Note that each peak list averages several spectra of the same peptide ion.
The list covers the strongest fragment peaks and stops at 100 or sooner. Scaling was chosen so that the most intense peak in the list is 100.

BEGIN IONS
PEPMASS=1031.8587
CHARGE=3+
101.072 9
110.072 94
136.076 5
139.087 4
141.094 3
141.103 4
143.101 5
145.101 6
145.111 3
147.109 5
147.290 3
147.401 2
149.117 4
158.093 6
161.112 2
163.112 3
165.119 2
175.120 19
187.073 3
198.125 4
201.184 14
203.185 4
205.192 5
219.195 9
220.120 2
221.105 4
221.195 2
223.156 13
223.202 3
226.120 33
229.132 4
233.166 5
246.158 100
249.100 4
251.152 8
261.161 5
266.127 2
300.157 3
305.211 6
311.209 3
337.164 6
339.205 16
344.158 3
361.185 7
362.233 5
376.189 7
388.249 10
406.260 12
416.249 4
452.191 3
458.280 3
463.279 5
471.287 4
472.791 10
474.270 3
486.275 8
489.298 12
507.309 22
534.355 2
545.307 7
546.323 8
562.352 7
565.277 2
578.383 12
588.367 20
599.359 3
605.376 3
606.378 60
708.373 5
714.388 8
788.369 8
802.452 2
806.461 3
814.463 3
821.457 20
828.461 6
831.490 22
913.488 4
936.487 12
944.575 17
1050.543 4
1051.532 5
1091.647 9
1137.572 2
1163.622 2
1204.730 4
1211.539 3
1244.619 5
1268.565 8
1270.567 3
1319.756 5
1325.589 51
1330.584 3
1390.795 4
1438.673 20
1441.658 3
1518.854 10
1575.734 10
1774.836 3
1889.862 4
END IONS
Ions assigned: y2 = 246.158, imm. H = 110.072, b3 = 606.378, y12 = 1325.589, int. PQ = 226.120, b2 = 507.309, b5 = 831.490, y13 = 1438.673, b3-H2O = 588.367, y7 = 821.457, y1 = 175.120, b6 = 944.575, int. PQI = 339.205, int. HI-CO = 223.156, b1 = 406.260, b2-H2O = 489.298, y8 = 936.487, a3 = 578.383, y14 = 1575.734, b11 = 1518.854, b7 = 1091.647, imm. Q = 101.072, int. PQIF = 486.275, int. PQIFID = 714.388, y11 = 1268.565, int. HI = 251.152, y14^2 = 788.369, y3 = 361.185, int. FID = 376.189, y5 = 545.307, b12^2 = 828.461, tag ion = 305.211, y1-NH3 = 158.093, int. AQH = 337.164, b9 = 1319.756, imm. Y = 136.076, y6 = 708.373, int. IF-CO = 233.166, int. IF = 261.161, y22^2 = 1244.619, b10 = 1390.795, y2-NH3 = 229.132, int. PQ-CO = 198.125, y17 = 1889.862, b8 = 1204.730, y16 = 1774.836, y4 = 474.270, int. PQIFI = 599.359, int. IDA = 300.157, y3-NH3 = 344.158, y10 = 1211.539, int. DAQH = 452.191, int. DA = 187.073, b5-NH3 = 814.463, int. QH = 266.127
Call: [+304.2054]-TTVPQIFIDAQHIGGC[+57.0215]DDLYALDAR
Estimated probability: 99%
Mods: an iTRAQ 8-plex tag on the N-terminus and carbamidomethylation on C16
Chemical formula: C129[13C]7H213N36[15N]O43S
Calculated mass: 3092.5544 Da
Share of listed intensity explained: 80%
Backbone bonds with an ion: 22 of 24

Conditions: Sampled organism(s): Escherichia coli. Ions fragmented via HCD.